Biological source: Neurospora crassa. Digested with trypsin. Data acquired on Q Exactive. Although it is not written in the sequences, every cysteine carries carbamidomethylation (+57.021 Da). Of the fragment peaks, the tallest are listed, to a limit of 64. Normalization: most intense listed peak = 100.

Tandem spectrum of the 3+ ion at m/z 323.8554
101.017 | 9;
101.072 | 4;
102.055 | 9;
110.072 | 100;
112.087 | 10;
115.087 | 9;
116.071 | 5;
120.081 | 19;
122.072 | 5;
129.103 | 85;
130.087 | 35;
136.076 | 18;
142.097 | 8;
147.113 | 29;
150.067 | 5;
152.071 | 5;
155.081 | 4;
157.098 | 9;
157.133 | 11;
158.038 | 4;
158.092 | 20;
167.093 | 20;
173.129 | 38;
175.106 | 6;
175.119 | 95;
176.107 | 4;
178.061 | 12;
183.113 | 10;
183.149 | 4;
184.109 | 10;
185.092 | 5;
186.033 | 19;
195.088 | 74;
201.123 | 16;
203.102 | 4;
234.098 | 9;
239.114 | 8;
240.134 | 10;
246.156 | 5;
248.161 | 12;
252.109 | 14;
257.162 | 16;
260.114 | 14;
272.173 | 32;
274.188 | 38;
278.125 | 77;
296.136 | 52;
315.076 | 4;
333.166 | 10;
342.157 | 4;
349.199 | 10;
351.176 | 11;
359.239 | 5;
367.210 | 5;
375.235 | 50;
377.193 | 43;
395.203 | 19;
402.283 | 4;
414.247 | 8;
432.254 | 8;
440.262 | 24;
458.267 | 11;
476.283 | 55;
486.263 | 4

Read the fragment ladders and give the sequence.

The precursor's neutral mass is 968.544 Da, given m/z 323.8554 and charge 3+.

y ions read from the C-terminal end; the starting point is water plus a proton (19.018):
y1 175.119: +156.101 = R
y2 274.188: +99.069 = V
y3 375.235: +101.047 = T
y4 476.283: +101.048 = T
Gap from the last y ion to MH+: 493.27 = a gap, not read here

b-ion series, N-terminus onward, starting at 1.007 (a proton):
b2 195.088: +194.081 = a gap, perhaps G + H
b3 296.136: +101.048 = T
b4 395.203: +99.067 = V

Between the cleavages of b 395.203 and y 476.283, by the precursor mass: 99.07 = V

The steps fix [194.081 Da]TVVTTVR, where a mass stands for residues that they leave open.

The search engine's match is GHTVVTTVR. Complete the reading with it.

GH weighs 194.080, for the gap of 194.081.
Calculated mass 968.540 Da; observed 968.544 Da.

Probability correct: 99%
Fragment ions:
175.119  y1
274.188  y2
375.235  y3
476.283  y4
195.088  b2
296.136  b3
395.203  b4
158.092  y1-NH3
257.162  y2-NH3
278.125  b3-H2O
377.193  b4-H2O
167.093  a2
367.210  a4
173.129  internal-TV-CO
175.106  internal-TT-CO
183.113  internal-TV-H2O
185.092  internal-TT-H2O
201.123  internal-TV
203.102  internal-TT
239.114  internal-HT
110.072  imm H
112.087  imm R-NH3